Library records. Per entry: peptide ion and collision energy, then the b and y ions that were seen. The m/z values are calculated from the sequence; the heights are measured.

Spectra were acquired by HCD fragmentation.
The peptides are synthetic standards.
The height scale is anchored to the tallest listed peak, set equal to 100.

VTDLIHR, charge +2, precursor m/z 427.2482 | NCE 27
175.119	13	y1
201.123	21	b2
269.677	5	y4++
312.178	18	y2
316.150	13	b3
327.190	10	y5++
377.714	40	y6++
425.262	29	y3
429.234	4	b4
538.346	33	y4
653.373	100	y5
679.377	1	b6
754.421	68	y6

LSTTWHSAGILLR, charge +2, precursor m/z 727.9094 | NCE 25
175.119	16	y1
201.123	5	b2
288.203	3	y2
401.287	10	y3
403.219	9	b4
433.764	14	y8++
526.804	16	y9++
571.393	16	y5
577.327	21	y10++
589.298	13	b5
627.851	56	y11++
642.430	19	y6
671.367	42	y12++
726.357	34	b6
729.462	74	y7
813.389	8	b7
866.521	100	y8
884.426	5	b8
1052.600	35	y9
1054.532	9	b10
1153.648	5	y10
1280.700	3	b12

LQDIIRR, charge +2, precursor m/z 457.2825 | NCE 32
175.119	100	y1
242.150	22	b2
279.198	68	y4++
331.220	5	y2
336.711	11	y5++
357.177	22	b3
400.741	34	y6++
444.304	7	y3
470.261	7	b4
557.388	9	y4
672.415	25	y5
739.446	24	b6
800.474	6	y6

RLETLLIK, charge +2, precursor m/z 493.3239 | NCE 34
147.113	39	y1
260.197	21	y2
307.187	1	b5++
373.281	3	y3
399.235	3	b3
500.283	13	b4
613.367	62	b5
726.451	100	b6
829.539	1	y7
839.535	28	b7

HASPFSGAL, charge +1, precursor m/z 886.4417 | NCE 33
132.102	2	y1
203.139	4	y2
209.103	100	b2
260.160	4	y3
296.135	58	b3
347.193	8	y4
393.188	3	b4
494.261	6	y5
540.257	11	b5
591.314	70	y6
678.346	27	y7
684.310	12	b7
749.383	3	y8
755.347	19	b8

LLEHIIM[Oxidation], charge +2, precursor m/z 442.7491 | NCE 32
166.053	100	y1
227.175	17	b2
279.137	27	y2
303.684	1	b5++
356.218	1	b3
386.207	2	y6++
392.221	11	y3
493.277	98	b4
529.280	17	y4
606.361	53	b5
658.323	24	y5
719.445	7	b6
771.407	30	y6

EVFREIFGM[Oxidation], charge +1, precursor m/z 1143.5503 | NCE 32
166.053	21	y1
223.075	14	y2
229.118	25	b2
370.143	12	y3
376.187	16	b3
532.288	86	b4
661.330	68	b5
774.414	32	b6
921.483	29	b7
978.504	100	b8
1014.508	9	y8

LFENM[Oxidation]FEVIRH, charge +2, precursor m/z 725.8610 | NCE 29
156.077	100	y1
261.160	65	b2
312.178	82	y2
390.202	14	b3
425.262	48	y3
474.242	6	y7++
504.245	7	b4
524.330	46	y4
531.263	29	y8++
595.785	44	y9++
648.326	5	b10++
651.281	11	b5
653.373	49	y5
669.319	51	y10++
798.349	7	b6
800.441	78	y6
927.392	6	b7
947.477	20	y7
1061.520	42	y8
1190.562	53	y9
1295.645	23	b10

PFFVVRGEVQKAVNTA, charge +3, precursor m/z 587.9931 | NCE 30
191.103	10	y2
245.128	43	b2
305.146	5	y3
392.197	11	b3
404.214	1	y4
466.753	2	b8++
475.251	2	y5
491.265	2	b4
516.287	2	b9++
580.317	5	b10++
603.346	4	y6
636.357	11	y12++
644.364	4	b11++
679.883	9	b12++
685.891	25	y13++
729.417	7	b13++
731.405	4	y7
759.425	100	y14++
786.438	4	b14++
832.960	53	y15++
1031.567	2	b9
1159.626	3	b10

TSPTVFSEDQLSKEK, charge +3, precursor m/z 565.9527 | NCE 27
147.113	3	y1
189.087	26	b2
276.155	1	y2
366.716	1	y6++
424.230	3	y7++
491.282	6	y4
532.267	8	y9++
604.366	3	y5
605.801	12	y10++
655.335	16	y11++
705.859	17	y12++
710.851	6	b13++
732.425	3	y6
754.386	100	y13++
797.902	5	y14++
847.452	3	y7
1063.527	4	y9
1210.595	4	y10